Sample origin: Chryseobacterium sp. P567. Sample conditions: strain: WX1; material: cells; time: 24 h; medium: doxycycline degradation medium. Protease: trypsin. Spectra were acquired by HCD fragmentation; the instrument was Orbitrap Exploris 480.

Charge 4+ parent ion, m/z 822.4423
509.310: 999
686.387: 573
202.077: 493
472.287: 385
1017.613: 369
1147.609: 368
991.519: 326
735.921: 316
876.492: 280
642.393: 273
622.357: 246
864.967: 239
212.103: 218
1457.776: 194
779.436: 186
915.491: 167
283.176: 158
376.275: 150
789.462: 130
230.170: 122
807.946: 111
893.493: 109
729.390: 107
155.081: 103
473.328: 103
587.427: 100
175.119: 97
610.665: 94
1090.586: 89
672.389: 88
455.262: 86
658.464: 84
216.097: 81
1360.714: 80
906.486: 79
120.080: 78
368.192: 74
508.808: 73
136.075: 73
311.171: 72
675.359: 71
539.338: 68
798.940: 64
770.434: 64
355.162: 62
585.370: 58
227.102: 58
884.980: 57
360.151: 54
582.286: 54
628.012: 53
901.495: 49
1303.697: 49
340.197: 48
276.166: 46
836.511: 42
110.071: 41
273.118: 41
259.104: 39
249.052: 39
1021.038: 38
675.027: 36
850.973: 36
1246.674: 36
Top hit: [+229.1629]-K[+229.1629]APFDPEQVSGNTPGGVGVDSFGLPVTR (99%)
Mods: a TMT 6/10/11-plex tag on the N-terminus and a TMT 6/10/11-plex tag on K1
Molecular formula: C141[13C]8H234N36[15N]2O45
Bonds covered: 23 of 27
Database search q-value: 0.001
Precursor neutral mass: 3285.740 Da
Assigned peaks:
m/z 120.080: immonium F
m/z 155.081: internal PG
m/z 175.119: y1
m/z 212.103: internal PGG
m/z 216.097: internal NT
m/z 227.102: internal PE
m/z 230.170: tag ion
m/z 259.104: internal SGN
m/z 273.118: internal GNT
m/z 276.166: y2
m/z 311.171: internal PGGV
m/z 355.162: internal PEQ
m/z 360.151: internal SGNT
m/z 368.192: internal PGGVG
m/z 455.262: y4-NH3
m/z 472.287: y4
m/z 509.310: b5²⁺
m/z 585.370: y5
m/z 587.427: b1
m/z 622.357: b7²⁺
m/z 642.393: y6
m/z 658.464: b2
m/z 686.387: b8²⁺
m/z 729.390: y15²⁺
m/z 735.921: b9²⁺
m/z 770.434: b10-H2O²⁺
m/z 779.436: b10²⁺
m/z 789.462: y7
m/z 798.940: b11-H2O²⁺
m/z 807.946: b11²⁺
m/z 864.967: b12²⁺
m/z 876.492: y8
m/z 906.486: b13-H2O²⁺
m/z 915.491: b13²⁺
m/z 991.519: y9
m/z 1017.613: b5
m/z 1021.038: b16²⁺
m/z 1090.586: y10
m/z 1147.609: y11
m/z 1246.674: y12
m/z 1303.697: y13
m/z 1360.714: y14
m/z 1457.776: y15